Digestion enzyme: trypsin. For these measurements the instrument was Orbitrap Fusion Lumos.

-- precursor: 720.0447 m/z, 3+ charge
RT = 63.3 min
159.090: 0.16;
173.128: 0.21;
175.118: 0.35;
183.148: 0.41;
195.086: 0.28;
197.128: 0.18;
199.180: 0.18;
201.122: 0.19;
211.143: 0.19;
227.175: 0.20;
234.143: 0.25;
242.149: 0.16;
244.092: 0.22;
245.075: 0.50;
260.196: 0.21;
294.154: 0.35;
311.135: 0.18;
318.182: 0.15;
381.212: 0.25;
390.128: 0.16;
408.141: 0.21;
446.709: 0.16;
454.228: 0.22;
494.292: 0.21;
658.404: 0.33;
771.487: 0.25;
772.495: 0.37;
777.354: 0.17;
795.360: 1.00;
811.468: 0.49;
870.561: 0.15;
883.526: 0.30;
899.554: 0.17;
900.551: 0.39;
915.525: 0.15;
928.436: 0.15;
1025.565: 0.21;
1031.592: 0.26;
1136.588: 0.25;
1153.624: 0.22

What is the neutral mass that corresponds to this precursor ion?
2157.112 Da, from (m/z − 1.00728) × 3.

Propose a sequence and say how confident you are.
GHVLSDGEPIQDVGFLLFSK
P(correct): 0.99

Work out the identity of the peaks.
b(2) (195.09) | y(2) (234.14) | b(3) (294.15) | GFL internal (318.18) | y(3) (381.21) | b(9)^2 (446.71) | PIQD internal (454.23) | y(4) (494.29) | b(8)-H2O (777.35) | b(8) (795.36) | y(7) (811.47) | y(9) (1025.57) | y(10)-NH3 (1136.59) | y(10) (1153.62)

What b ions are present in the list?
b2, b3, b8 and b9.

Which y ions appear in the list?
y2, y3, y4, y7, y9 and y10.

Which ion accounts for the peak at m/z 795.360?
The peak at m/z 795.360 is the ion b(8), which here means the first 8 residues (GHVLSDGE), charge 1+.